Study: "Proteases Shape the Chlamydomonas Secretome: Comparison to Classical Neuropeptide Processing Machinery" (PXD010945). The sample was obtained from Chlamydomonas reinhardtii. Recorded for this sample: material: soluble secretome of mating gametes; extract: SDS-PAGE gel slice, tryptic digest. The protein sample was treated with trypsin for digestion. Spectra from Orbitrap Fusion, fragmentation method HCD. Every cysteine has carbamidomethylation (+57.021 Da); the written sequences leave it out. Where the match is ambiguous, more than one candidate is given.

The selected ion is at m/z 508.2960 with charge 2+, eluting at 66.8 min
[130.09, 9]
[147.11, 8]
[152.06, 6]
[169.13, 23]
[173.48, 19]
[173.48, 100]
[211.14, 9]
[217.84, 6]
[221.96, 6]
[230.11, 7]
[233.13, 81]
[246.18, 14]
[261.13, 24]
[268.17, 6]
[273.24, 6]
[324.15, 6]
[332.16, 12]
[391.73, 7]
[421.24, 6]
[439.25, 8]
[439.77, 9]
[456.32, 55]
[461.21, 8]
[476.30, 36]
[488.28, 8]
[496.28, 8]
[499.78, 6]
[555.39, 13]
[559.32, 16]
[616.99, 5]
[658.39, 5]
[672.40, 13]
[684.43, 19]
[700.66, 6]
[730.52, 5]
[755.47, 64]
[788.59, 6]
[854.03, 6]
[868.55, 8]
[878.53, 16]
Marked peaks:
- y(1), 147.11
- y(2), 246.18
- y(4), 456.32
- y(5), 555.39
- y(6), 684.43
- y(7), 755.47
- y(8), 868.55
- b(2), 261.13
- b(3), 332.16
- b(4), 461.21
- y(1)-NH3, 130.09
- b(3)-CH4SO, 268.17
- b(5)-CH4SO, 496.28
- a(2), 233.13
- p-CH4SO++, 476.30
- p-NH3++, 499.78
- internal PI, 211.14
- internal EVPI, 439.25
Possible identities:
* M[Oxidation]LAEVPIVK [0.99]
Mods: oxidation on M1 | Mass error: -0.9 ppm | Share of listed intensity explained: 57% | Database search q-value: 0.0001 | Protein match: CYTH domain-containing protein (CHLRE_16g662200v5, A0A2K3CTM8) | Location: 179-187 | Measured neutral mass: 1014.577 Da